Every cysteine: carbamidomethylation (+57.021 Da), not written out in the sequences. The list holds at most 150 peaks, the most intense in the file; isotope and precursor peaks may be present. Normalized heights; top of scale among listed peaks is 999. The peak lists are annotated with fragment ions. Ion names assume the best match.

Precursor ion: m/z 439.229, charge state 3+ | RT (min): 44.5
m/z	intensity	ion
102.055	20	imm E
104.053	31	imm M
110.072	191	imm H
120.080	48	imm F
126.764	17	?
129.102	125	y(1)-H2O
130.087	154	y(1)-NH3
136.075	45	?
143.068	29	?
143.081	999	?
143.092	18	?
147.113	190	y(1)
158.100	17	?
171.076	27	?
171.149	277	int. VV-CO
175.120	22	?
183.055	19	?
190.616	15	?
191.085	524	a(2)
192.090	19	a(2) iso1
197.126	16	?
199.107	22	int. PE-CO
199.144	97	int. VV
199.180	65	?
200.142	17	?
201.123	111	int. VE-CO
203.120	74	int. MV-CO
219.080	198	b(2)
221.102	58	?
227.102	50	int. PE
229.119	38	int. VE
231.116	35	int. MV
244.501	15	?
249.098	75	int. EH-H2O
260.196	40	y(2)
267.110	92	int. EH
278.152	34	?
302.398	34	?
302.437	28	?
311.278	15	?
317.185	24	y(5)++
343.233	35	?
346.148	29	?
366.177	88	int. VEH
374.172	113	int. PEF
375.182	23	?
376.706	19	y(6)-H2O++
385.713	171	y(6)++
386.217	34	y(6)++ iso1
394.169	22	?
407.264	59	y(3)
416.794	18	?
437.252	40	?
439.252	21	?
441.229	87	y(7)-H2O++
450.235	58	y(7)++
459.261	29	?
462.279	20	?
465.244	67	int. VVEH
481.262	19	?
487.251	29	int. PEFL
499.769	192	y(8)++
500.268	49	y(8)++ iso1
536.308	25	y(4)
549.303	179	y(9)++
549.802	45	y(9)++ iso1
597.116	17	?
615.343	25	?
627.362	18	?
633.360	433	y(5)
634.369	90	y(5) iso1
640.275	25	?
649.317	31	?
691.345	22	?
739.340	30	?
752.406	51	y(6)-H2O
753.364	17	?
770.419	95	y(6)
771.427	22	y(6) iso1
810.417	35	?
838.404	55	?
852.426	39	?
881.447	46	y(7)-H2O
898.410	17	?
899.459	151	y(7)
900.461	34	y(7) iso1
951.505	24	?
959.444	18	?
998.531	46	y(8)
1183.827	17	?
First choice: SMVVEHPEFLK, probability 0.99
Calculated mass: 1314.6642 Da; Bonds covered: 9 of 10; Protein's organism: Homo sapiens; Neutral mass: 1314.665 Da; Termini: one end was not made by the enzyme; Order not fixed by the main ion series: S1-M2

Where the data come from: Sample source (organism): Homo sapiens. The study profiles the synovial fluid proteome of patients with late-stage knee osteoarthritis (arthroplasty), early knee osteoarthritis (arthroscopy for degenerative meniscal tear) and deceased controls without knee osteoarthritis. It examines differential expression and protein co-expression across the groups. Samples were measured mainly by data-independent acquisition, with some data-dependent runs. Hyaluronidase treatment, MARS Hu7 depletion, reduction/alkylation, ethanol precipitation, trypsin digestion, 30 kDa filter and C18 cleanup, iRT spike-in; EASY-nLC 1000 nano C18 125 min gradient on Q Exactive HF-X, DIA and DDA. For digestion, trypsin was used. Run on Q Exactive HF-X, fragmented with HCD.